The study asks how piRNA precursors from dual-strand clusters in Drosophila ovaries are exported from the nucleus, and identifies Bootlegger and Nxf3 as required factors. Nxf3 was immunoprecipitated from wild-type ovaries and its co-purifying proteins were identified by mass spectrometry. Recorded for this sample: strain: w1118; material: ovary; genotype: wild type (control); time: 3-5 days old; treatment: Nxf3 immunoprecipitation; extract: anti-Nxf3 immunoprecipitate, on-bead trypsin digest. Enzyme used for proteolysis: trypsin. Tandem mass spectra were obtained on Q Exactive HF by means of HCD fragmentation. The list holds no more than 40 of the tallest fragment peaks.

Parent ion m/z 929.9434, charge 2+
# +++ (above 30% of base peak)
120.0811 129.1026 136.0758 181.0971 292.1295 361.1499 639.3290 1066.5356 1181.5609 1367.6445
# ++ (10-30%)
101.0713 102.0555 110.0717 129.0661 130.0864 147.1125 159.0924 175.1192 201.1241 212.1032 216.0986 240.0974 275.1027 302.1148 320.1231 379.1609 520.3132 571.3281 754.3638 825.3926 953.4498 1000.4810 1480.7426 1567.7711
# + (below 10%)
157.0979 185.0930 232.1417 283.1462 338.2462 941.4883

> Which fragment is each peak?
175.1192 → y1 +R
232.1417 → y2 +G
639.3290 → y5 +MLY
754.3638 → y6 +D
825.3926 → y7 +A
953.4498 → y8 +Q
1066.5356 → y9 +L
1181.5609 → y10 +D
1367.6445 → y11 +W
1480.7426 → y12 +L
1567.7711 → y13 +S
292.1295 → b2 +YQ
379.1609 → b3 +S
275.1027 → b2-NH3
361.1499 → b3-H2O
201.1241 → internal SL
216.0986 → internal QS
302.1148 → internal WD
101.0713 → Imm-Q
136.0758 → Imm-Y
159.0924 → Imm-W

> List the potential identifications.
YQSLWDLQADMLYGR
Conf.: high

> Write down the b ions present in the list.
b2 and b3.

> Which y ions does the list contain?
y1, y2, y5, y6, y7, y8, y9, y10, y11, y12 and y13.